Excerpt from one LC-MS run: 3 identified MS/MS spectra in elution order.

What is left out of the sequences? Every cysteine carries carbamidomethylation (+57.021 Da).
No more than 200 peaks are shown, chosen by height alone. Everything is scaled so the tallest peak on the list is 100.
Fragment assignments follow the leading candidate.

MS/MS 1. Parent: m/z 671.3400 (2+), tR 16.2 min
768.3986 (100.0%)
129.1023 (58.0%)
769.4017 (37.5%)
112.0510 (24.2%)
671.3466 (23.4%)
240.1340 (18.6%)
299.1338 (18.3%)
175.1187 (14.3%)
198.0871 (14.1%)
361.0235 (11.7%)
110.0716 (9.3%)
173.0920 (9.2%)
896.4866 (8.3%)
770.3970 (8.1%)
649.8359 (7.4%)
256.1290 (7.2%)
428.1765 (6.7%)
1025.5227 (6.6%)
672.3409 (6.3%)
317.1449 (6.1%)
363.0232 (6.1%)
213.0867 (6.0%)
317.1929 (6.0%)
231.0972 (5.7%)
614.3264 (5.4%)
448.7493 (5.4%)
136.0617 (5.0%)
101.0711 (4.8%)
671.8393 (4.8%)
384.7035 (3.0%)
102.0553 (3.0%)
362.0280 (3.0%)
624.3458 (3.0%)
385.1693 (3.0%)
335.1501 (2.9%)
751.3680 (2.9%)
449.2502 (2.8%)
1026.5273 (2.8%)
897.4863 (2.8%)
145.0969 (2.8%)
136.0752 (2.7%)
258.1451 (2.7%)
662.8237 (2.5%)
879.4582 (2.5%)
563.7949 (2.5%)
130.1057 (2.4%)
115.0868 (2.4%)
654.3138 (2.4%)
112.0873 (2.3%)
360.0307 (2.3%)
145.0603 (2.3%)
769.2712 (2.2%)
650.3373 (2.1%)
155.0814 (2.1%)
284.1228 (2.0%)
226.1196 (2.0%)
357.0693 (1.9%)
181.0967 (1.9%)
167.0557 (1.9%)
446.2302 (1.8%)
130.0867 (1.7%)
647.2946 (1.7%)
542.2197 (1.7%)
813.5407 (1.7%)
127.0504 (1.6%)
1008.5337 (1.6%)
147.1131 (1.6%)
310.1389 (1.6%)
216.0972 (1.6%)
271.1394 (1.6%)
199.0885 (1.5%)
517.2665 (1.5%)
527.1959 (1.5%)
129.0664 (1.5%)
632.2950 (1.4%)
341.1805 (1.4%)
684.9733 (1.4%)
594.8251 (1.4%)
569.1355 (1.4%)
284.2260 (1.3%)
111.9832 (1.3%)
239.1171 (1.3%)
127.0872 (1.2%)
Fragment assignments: y1 +R (175.12), y3 +AA (317.19), y4 +E (446.23), y5 +A (517.27), y6 +P (614.33), y8 +PG (768.40), y8++ (384.70), y9 +K (896.49), y9++ (448.75), y11++ +TE (563.79), b1 +(carb)-T (145.06), b2 +A (216.10), b3 +T (317.14), y8-NH3 (751.37), y9-NH3 (879.46), b2-H2O (198.09), b3-H2O (299.13), b4-H2O (428.18), b6-NH3 (654.31), precursor-NH3++ (662.82), internal PG-CO (127.09), internal AT-CO (145.10), internal PG (155.08), internal AT (173.09), internal TE-H2O (213.09), internal GPA (226.12), internal TE (231.10), internal EK-H2O (240.13), internal EK (258.15), imm E (102.06), imm R-NH3 (112.09), b2-H2O isotope (199.09), y9++ isotope (449.25), y8 isotope (769.40), y9 isotope (897.49)
Proposed sequence: (carb)-TATEKPGPAEAAR
Est. probability: 99%
Could also be: none in contention
Modified residues: carbamylation on the N-terminus; Organism: Homo sapiens; Residues whose order the peaks leave open: P6-G7

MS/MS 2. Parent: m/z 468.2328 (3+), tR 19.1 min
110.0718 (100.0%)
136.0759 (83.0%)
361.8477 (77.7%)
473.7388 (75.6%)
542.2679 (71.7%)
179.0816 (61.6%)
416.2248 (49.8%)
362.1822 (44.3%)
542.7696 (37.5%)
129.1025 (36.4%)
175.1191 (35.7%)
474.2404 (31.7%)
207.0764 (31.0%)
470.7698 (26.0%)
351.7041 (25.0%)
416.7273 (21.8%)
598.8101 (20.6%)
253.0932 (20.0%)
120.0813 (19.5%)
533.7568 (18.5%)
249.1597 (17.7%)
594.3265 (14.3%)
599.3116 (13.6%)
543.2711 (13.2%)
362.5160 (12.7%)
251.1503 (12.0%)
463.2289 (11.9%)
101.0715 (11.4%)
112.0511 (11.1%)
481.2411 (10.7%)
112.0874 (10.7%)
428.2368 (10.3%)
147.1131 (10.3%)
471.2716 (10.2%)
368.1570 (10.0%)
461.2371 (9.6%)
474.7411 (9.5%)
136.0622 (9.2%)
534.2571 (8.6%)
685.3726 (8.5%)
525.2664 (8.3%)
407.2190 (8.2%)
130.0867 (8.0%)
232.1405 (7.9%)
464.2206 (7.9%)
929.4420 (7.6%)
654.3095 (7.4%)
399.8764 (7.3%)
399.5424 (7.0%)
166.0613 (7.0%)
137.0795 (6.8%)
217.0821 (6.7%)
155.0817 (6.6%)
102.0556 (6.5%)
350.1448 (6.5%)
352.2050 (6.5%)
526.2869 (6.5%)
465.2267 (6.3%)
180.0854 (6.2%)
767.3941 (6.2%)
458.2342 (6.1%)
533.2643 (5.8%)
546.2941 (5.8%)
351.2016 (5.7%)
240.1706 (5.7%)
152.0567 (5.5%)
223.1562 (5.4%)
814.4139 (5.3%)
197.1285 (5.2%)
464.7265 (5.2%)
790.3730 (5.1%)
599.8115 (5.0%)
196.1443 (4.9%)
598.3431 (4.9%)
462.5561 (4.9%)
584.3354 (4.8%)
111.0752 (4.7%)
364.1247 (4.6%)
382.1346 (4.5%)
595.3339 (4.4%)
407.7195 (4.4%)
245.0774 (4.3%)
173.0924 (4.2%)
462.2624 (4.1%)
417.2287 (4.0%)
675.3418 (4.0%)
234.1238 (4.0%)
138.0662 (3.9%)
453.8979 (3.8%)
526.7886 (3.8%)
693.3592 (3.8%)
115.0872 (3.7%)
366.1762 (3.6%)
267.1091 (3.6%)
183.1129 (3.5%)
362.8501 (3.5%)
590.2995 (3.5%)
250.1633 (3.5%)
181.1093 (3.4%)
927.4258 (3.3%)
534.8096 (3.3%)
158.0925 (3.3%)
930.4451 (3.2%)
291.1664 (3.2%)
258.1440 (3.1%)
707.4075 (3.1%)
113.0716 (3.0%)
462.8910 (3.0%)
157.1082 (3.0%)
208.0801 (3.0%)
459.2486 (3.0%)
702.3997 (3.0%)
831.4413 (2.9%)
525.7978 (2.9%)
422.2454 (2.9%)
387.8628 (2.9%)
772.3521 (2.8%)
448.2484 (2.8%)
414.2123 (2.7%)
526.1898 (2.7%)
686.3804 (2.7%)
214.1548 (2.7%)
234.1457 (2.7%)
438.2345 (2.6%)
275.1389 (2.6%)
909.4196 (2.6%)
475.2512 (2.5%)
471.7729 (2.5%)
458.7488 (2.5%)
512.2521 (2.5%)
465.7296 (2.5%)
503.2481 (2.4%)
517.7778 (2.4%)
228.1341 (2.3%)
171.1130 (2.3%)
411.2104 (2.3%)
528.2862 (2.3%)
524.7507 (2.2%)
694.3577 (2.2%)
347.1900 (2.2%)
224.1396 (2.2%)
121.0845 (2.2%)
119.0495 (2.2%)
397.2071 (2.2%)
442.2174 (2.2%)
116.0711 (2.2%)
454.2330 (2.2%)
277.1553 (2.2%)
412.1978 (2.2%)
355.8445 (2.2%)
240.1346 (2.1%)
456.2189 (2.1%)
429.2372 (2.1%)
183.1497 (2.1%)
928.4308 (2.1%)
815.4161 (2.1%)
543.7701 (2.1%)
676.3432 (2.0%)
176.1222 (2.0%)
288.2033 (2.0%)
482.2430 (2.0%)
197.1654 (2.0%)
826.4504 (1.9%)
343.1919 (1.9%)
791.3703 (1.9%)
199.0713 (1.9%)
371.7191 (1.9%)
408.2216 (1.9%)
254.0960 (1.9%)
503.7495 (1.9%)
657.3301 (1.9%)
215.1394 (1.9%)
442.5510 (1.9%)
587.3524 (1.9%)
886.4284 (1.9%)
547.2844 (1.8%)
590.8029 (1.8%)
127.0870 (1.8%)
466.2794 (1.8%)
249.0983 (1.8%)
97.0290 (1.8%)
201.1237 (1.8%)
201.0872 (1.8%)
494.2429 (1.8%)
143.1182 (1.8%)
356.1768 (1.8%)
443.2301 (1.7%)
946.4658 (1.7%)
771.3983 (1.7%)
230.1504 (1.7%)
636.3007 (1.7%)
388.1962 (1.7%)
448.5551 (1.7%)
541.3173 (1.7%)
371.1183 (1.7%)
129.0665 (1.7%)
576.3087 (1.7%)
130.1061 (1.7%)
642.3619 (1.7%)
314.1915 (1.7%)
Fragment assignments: y1 +R (175.12), y6 (702.40), y6++ (351.70), y7 +E (831.44), y7++ (416.22), y8 +D (946.47), y8++ (473.74), y9++ +H (542.27), y9+++ (361.85), y10++ +L (598.81), y10+++ (399.54), b1 +(carb)-Y (207.08), y1-H2O (157.11), y1-NH3 (158.09), y2-NH3 (314.19), y3-NH3 (428.24), y4-NH3 (541.32), y5-NH3 (598.34), y6-NH3 (685.37), y6-NH3++ (343.19), y7-NH3 (814.41), y7-H2O++ (407.22), y8-NH3 (929.44), y9-H2O++ (533.26), y9-NH3++ (533.76), y10-NH3++ (590.30), a1 (179.08), precursor-NH3+++ (462.56), internal GL-CO (143.12), internal GL (171.11), internal ES-H2O (199.07), internal ES (217.08), internal LH-CO (223.16), internal LN (228.13), internal SGL-H2O (240.13), internal DE (245.08), internal LH (251.15), internal HD (253.09), internal SGL (258.14), internal HDE-H2O (364.12), internal LHD (366.18), internal HDE (382.13), imm E (102.06), imm H (110.07), imm R-NH3 (112.09), imm Y (136.08), imm H isotope (111.08), imm Y isotope (137.08), y1 isotope (176.12), a1 isotope (180.09), b1 isotope (208.08), internal HD isotope (254.10), y6++ isotope (352.21), y9+++ isotope (362.18), y9+++ 2nd isotope (362.52), y9+++ 3rd isotope (362.85), y10+++ isotope (399.88), y7-H2O++ isotope (407.72), y7-H2O++ 2nd isotope (408.22), y7++ isotope (416.73), y7++ 2nd isotope (417.23), y3-NH3 isotope (429.24), precursor-NH3+++ isotope (462.89), y8++ isotope (474.24), y8++ 2nd isotope (474.74), y9-NH3++ isotope (534.26), y9++ isotope (542.77), y9++ 2nd isotope (543.27), y9++ 3rd isotope (543.77), y10-NH3++ isotope (590.80), y10++ isotope (599.31), y10++ 2nd isotope (599.81), y6-NH3 isotope (686.38), y7-NH3 isotope (815.42), y8-NH3 isotope (930.45)
Proposed sequence: (carb)-YLHDESGLNRR
Est. probability: 99%
Could also be: none in contention
Modified residues: carbamylation on the N-terminus; Organism: Homo sapiens; Residues whose order the peaks leave open: S6-R10

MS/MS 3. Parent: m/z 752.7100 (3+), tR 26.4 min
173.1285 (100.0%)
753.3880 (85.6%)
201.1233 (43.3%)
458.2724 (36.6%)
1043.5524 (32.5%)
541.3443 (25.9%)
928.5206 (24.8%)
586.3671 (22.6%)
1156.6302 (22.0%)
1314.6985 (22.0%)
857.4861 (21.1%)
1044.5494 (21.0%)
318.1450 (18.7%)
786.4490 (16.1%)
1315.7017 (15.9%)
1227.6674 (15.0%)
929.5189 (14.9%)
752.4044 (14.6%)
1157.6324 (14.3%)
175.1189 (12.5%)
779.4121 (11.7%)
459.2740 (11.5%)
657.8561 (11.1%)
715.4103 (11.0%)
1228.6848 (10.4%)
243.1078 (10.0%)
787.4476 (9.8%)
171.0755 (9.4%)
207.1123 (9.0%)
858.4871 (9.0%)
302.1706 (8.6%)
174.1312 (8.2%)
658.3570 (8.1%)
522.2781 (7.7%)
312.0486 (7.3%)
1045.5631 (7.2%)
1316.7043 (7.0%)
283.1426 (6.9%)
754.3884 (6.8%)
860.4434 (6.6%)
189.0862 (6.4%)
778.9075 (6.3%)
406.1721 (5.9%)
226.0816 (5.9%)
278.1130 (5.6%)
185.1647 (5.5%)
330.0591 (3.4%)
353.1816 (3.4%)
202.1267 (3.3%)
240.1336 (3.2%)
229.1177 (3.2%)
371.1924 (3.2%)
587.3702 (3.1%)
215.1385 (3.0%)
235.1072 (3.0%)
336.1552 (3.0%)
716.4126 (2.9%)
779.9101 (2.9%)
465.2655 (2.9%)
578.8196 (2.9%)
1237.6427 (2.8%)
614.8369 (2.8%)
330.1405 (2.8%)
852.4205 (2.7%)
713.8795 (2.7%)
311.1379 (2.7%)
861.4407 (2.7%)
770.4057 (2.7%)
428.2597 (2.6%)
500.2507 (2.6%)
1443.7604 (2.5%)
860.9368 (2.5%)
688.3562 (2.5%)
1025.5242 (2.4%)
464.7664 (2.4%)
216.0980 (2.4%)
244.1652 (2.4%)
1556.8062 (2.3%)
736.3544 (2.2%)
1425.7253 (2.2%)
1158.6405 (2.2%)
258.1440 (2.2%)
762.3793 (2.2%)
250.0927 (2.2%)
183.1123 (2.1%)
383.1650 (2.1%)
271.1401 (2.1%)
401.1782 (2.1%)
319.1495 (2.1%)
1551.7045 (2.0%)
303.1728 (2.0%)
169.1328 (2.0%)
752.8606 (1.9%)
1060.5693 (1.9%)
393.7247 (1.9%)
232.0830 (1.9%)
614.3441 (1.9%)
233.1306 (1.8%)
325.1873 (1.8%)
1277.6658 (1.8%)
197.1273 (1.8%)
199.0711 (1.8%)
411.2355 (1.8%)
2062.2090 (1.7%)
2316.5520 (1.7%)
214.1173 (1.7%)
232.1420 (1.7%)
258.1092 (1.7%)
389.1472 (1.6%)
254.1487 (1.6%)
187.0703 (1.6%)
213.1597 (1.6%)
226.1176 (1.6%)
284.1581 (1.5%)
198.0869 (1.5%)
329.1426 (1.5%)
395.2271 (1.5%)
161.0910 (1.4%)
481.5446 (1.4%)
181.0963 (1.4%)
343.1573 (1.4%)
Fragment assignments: y1 +R (175.12), y4 +PSV (458.27), y5 +K (586.37), y6 +E (715.41), y7 +A (786.45), y7++ (393.72), y8 +A (857.49), y9 +A (928.52), y9++ (464.77), y10 +D (1043.55), y10++ (522.28), y11 +I (1156.63), y11++ (578.82), y12 +A (1227.67), y12++ (614.34), y13 +S (1314.70), y13++ (657.86), y15 +NQ (1556.81), y15++ (778.91), y16++ +Y (860.44), b2 +TV (201.12), b3 +T (302.17), y10-H2O (1025.52), y14-NH3 (1425.73), b2-H2O (183.11), b3-H2O (284.16), b4-H2O (371.19), a2 (173.13), internal TS-CO (161.09), internal TS-H2O (171.08), internal DA (187.07), internal TS (189.09), internal QS-H2O (198.09), internal SF-CO (207.11), internal AAA (214.12), internal QS (216.10), internal ID (229.12), internal SF (235.11), internal EK-H2O (240.13), internal NQ (243.11), internal DAA (258.11), internal EK (258.14), internal YN (278.11), internal FY-CO (283.14), internal FY (311.14), internal TSF-H2O (318.15), internal NQS (330.14), internal TSF (336.16), internal NQSA (401.18), internal YNQ (406.17), a2 isotope (174.13), b2 isotope (202.13), b3 isotope (303.17), internal TSF-H2O isotope (319.15), y4 isotope (459.27), y9++ isotope (465.27), y5 isotope (587.37), y13++ isotope (658.36), y6 isotope (716.41), y15++ isotope (779.41), y15++ 2nd isotope (779.91), y7 isotope (787.45), y8 isotope (858.49), y9 isotope (929.52), y10 isotope (1044.55), y11 isotope (1157.63), y11 2nd isotope (1158.64), y13 isotope (1315.70), y13 2nd isotope (1316.70)
Proposed sequence: TVTSFYNQSAIDAAAEKPSVR selected as M+1
Est. probability: 90%
Could also be: none in contention
Modified residues: none; Organism: Homo sapiens; Residues whose order the peaks leave open: T1-V2, S4-F5, N7-Q8, P18-V20

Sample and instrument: The sample was taken from Homo sapiens. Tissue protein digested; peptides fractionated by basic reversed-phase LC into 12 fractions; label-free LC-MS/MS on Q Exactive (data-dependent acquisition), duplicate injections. Sample details: material: lung tissue; clinical group: lung squamous cell carcinoma tumor; method: label-free LC-MS/MS, Q Exactive, basic reversed-phase fractionation; fraction: bRPLC fraction 05. Digest: trypsin. Tandem mass spectra were obtained by HCD.